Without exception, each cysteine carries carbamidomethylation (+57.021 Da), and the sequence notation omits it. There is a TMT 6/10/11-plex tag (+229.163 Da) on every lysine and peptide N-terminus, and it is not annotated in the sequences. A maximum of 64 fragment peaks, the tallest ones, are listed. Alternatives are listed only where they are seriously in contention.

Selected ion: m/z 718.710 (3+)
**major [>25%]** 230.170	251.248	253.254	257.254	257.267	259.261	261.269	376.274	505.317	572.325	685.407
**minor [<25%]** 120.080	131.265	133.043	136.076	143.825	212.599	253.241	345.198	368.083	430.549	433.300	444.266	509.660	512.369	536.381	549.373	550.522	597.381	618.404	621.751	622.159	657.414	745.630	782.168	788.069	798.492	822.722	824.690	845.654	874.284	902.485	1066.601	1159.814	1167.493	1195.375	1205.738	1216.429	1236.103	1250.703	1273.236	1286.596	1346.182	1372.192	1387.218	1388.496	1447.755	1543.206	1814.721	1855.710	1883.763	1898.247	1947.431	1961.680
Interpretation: DVQILNSCFDDIEK
Reliability: near certain, 99%
PTMs: only the fixed ones; Chemical formula: C88[13C]8H154N20[15N]2O31S; Bonds covered: 8 of 13; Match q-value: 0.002; Source protein: Epidermal growth factor receptor kinase substrate 8 (MGAL_10B049922, A0A8B6GM96); Residues: 233-246; Measured neutral mass: 2153.108 Da; Residues the ladder does not order: N6-D11
Peaks accounted for:
ion	m/z
imm F	120.080
imm C(cam)	133.043
whole tag	230.170
b1	345.198
y1	376.274
b2	444.266
y2	505.317
b3	572.325
y3	618.404
a4	657.414
b4	685.407
b5	798.492

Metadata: This sample is of Mytilus galloprovincialis origin. Peptides were produced with trypsin as the protease. Acquired on LTQ Orbitrap Elite.